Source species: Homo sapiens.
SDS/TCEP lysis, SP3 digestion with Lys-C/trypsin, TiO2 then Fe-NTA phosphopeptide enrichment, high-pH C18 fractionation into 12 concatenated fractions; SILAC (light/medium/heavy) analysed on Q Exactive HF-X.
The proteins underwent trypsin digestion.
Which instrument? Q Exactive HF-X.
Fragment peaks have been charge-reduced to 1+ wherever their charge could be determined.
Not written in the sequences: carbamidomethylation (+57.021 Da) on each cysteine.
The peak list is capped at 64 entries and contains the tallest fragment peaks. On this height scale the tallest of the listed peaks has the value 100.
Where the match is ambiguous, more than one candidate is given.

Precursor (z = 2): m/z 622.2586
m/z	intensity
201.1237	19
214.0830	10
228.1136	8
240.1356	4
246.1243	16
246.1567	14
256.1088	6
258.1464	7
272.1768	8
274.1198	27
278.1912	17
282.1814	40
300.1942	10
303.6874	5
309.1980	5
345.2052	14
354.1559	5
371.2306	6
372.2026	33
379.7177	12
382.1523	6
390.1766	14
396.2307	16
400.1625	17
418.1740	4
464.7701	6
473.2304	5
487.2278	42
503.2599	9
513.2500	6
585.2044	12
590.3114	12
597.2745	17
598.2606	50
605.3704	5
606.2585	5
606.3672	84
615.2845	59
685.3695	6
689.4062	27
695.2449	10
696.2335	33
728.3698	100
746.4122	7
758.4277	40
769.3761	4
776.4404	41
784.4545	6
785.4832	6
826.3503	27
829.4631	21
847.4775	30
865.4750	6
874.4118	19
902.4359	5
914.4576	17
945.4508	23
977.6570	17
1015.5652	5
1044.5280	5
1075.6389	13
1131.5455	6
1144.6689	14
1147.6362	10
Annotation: y2 246.1567, y5 585.2044, y7 826.3503, b4 418.1740, y4-H3PO4 372.2026, y5-H3PO4 487.2278, y6-H3PO4 615.2845, y6-H2O 695.2449, y6-NH3 696.2335, y7-H3PO4 728.3698, y8-H3PO4 914.4576, b3-H2O 214.0830, b4-H2O 400.1625, b5-H2O 513.2500, a4 390.1766
Possible identities:
- GSSWLQDGS[Phospho]AR | 0.99
Elemental formula: C48H75N16O21P; Calculated monoisotopic mass: 1242.5030 Da; Precursor error: -0.3 ppm; Explained intensity: 35%; Backbone bonds with an ion: 3 of 10; Protein match: Ribosomal protein S6 kinase alpha-4 (RPS6KA4, O75676); Location: 670-680; Taxon: Homo sapiens; Neutral mass: 1242.503 Da; Residues the ladder does not order: G1-W4, L5-Q6, D7-S9, A10-R11